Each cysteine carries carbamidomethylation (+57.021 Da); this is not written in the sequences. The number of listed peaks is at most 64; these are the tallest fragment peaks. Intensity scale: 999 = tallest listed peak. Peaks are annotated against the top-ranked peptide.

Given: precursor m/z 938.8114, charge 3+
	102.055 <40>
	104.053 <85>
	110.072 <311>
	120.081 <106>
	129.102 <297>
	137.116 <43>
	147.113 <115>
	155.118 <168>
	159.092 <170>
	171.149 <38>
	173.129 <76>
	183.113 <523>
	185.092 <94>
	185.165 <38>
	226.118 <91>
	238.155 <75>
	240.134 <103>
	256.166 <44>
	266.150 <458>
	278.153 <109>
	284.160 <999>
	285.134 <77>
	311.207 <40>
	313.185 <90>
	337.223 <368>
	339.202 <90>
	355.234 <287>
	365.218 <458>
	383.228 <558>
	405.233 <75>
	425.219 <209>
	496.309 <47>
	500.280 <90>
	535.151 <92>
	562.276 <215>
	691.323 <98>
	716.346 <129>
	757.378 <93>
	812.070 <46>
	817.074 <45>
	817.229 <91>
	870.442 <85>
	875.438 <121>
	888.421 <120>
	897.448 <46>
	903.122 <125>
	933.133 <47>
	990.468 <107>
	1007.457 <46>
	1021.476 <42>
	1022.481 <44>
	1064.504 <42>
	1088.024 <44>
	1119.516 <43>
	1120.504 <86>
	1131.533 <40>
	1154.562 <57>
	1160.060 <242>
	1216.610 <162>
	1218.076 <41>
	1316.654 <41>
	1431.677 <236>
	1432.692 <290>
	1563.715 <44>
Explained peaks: y(1) 147.113, y(2) 278.153, y(3) 425.219, y(4) 562.276, y(5) 691.323, y(7) 875.438, y(8) 990.468, y(9) 1119.516, y(12) 1431.677, y(12)++ 716.346, y(18)++ 1088.024, y(19)++ 1131.533, y(20)++ 1160.060, y(21)++ 1216.610, y(23)++ 1316.654, b(2) 183.113, b(3) 284.160, b(4) 383.228, b(5) 496.309, y(1)-H2O 129.102, y(17)-NH3++ 1022.481, b(3)-H2O 266.150, b(4)-H2O 365.218, a(2) 155.118, a(3) 256.166, a(4) 355.234, parent-NH3+++ 933.133, int. PS 185.092, int. HF 285.134, int. PSK 313.185, imm(E) 102.055, imm(M) 104.053, imm(H) 110.072, imm(F) 120.081, y(12) isotope 1432.692
Best hit: (+26.02)-VGTVIGSNKLEQMPSKEDAIEHFMK (90%)
Theoretical neutral mass: 2813.4092 Da
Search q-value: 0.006
Source protein: Poly [ADP-ribose] polymerase 1 (PARP1, P09874)
Neutral mass: 2813.412 Da

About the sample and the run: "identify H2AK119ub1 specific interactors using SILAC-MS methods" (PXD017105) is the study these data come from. The origin of the sample is Homo sapiens. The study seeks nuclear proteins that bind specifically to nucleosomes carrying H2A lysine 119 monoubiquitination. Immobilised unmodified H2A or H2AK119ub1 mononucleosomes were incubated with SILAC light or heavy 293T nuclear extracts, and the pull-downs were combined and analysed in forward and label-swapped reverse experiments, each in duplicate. Conditions of this sample: strain: HEK293T; material: nuclear extract pull-down; extract: mononucleosome pull-down, in-gel digest; bait: H2AK119ub1 mononucleosome and unmodified H2A mononucleosome mixed. Digestion was done with trypsin. Spectra from Q Exactive, fragmentation method HCD.